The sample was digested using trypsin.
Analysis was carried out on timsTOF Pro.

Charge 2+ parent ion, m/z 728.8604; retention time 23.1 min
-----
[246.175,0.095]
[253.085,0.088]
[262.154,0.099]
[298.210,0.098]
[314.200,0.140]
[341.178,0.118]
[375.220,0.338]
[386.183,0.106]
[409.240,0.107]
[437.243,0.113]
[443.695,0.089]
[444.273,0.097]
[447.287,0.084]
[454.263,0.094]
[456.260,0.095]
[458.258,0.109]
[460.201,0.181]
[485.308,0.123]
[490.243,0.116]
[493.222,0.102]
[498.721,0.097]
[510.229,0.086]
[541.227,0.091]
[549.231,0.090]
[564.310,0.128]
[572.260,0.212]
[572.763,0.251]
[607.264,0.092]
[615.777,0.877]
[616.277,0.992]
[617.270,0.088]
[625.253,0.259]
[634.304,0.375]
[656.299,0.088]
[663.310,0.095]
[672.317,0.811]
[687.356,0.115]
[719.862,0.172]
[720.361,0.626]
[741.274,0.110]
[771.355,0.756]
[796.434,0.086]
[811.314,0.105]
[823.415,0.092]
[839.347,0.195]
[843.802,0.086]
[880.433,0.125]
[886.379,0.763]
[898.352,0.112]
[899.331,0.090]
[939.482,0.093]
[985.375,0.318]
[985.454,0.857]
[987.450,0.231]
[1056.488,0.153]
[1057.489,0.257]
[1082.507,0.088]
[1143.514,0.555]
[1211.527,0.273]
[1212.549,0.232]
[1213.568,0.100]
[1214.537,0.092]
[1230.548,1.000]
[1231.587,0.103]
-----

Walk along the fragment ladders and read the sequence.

Neutral mass 1455.706 Da (precursor m/z 728.8604, 2+).

y fragments, read from the C-terminus, starting with one water and one proton (19.018):
y2 246.175: +227.157 = tentatively A + R, or K + V, order unknown
y3 375.220: +129.045 = E
y4 490.243: +115.023 = D
y6 634.304: +144.061 = tentatively G + S, order unknown
y7 771.355: +137.051 = H
y8 886.379: +115.024 = D
y9 985.454: +99.075 = V
y10 1056.488: +71.034 = A
y11 1143.514: +87.026 = S
y12 1230.548: +87.034 = S
Step from the final y ion to the whole peptide (MH+): 226.17 = a mass that would fit L/I + L/I

Here is the b series, read from the N-terminus and starting from a proton (1.007):
b? 314.200: +313.193 = an open gap
b? 823.415: +509.215 = an open gap
b? 880.433: +57.018 = G
b? 1082.507: +202.074 = tentatively A + M, or D + S, order unknown
MH+ - H2O - last b ion: 356.20 = an open gap

b 880.433 plus y 490.243 differs from the neutral mass plus two protons by 87.04 = S

Putting the steps together: <gap 226.17>SSAVDHGSDE<gap 227.157>. This is not a full sequence.

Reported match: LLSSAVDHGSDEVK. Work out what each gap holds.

226.17 = LL (calculated 226.168)
227.157 = VK (calculated 227.163)
Total: 1455.721 Da calculated, 1455.706 Da from the precursor.

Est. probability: 0.99
Interpreted peaks: y2 at 246.18 | y3 at 375.22 | y4 at 490.24 | y6 at 634.30 | y7 at 771.36 | y7(2+) at 386.18 | y8 at 886.38 | y8(2+) at 443.70 | y9 at 985.45 | y9(2+) at 493.22 | y10 at 1056.49 | y11 at 1143.51 | y11(2+) at 572.26 | y12 at 1230.55 | y12(2+) at 615.78 | y13(2+) at 672.32 | b3 at 314.20 | b8 at 823.42 | b9 at 880.43 | b11 at 1082.51 | b12 at 1211.53 | y6-18 at 616.28 | y6-17 at 617.27 | y12-18 at 1212.55 | y12-17(2+) at 607.26 | y13-18(2+) at 663.31 | b5-18 at 454.26 | precursor-18(2+) at 719.86 | y11(2+) iso1 at 572.76